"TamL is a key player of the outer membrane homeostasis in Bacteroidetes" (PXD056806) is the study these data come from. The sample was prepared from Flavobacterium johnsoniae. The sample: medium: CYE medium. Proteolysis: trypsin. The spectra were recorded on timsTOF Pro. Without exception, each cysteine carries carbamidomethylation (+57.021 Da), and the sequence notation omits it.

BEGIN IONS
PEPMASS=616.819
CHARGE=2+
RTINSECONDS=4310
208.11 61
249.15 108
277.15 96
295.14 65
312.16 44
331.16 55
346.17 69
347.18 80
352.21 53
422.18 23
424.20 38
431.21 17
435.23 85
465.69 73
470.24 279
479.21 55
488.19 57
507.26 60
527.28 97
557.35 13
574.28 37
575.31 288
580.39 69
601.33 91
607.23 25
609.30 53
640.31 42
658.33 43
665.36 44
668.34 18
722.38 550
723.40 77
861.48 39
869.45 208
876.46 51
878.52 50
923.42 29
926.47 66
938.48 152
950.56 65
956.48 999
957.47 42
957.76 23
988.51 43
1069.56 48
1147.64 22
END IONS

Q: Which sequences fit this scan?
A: YLSFFGGISNK
Certainty: firm, 99%

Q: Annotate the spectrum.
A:
y9: 956.48
y7: 722.38
y6: 575.31
y8: 869.45
y9-18: 938.48
b2: 277.15
y8^2: 435.23
b3-18: 346.17
internal FF: 295.14
y3-17: 331.16
b5: 658.33
b5-18: 640.31

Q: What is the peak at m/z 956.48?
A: m/z 956.48 is labelled y9, which refers to the last 9 residues (SFFGGISNK), charge 1+.

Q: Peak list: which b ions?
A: b2 and b5.

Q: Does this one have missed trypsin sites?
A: It has none.